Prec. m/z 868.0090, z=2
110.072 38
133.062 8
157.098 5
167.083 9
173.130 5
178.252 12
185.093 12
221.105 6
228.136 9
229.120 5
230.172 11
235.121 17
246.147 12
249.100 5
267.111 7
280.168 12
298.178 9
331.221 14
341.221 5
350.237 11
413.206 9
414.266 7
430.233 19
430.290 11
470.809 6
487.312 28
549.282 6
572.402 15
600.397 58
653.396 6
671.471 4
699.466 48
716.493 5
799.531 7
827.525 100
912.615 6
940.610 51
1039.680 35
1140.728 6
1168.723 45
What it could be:
1. [TMT6plex]-TVGIVQIVEHPSLN (confidence 99%)
Chemical formula: C75[13C]4H132N19[15N]O23; Mass error: +9.0 ppm; Intensity explained: 93%; Bond coverage: 12 of 13; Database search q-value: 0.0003; Protein's organism: Desulfitobacterium hafniense; Peptide ends: one end was not made by the enzyme
Peak assignments: immonium H = 110.072, y(1) = 133.062, internal-VG = 157.098, internal-PS-H2O = 167.083, internal-PS = 185.093, y(2)-H2O = 228.136, y(2)-NH3 = 229.120, cleaved tag = 230.172, internal-HP = 235.121, y(2) = 246.147, internal-EH-H2O = 249.100, internal-EH = 267.111, internal-PSL-H2O = 280.168, internal-PSL = 298.178, b(1) = 331.221, internal-IVQ = 341.221, y(4)-NH3 = 413.206, y(4) = 430.233, b(2) = 430.290, b(3) = 487.312, y(5)-H2O = 549.282, a(4) = 572.402, b(4) = 600.397, b(10)^2 = 653.396, a(5) = 671.471, b(5) = 699.466, a(6) = 799.531, b(6) = 827.525, a(7) = 912.615, b(7) = 940.610, b(8) = 1039.680, a(9) = 1140.728, b(9) = 1168.723

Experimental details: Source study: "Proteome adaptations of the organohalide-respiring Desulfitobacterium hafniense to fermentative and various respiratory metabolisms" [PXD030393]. Sample source (organism): Desulfitobacterium hafniense DCB-2. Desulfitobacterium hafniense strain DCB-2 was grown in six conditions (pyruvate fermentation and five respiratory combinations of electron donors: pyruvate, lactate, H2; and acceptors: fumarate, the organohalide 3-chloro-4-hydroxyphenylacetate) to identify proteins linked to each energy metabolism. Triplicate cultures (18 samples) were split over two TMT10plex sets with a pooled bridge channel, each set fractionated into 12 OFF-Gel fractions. Conditions of this sample: strain: DCB-2; material: cells; extract: OFF-Gel peptide fraction; fraction: 04. Digested with trypsin. For these measurements the instrument was Orbitrap Fusion Lumos and fragmentation was done by HCD.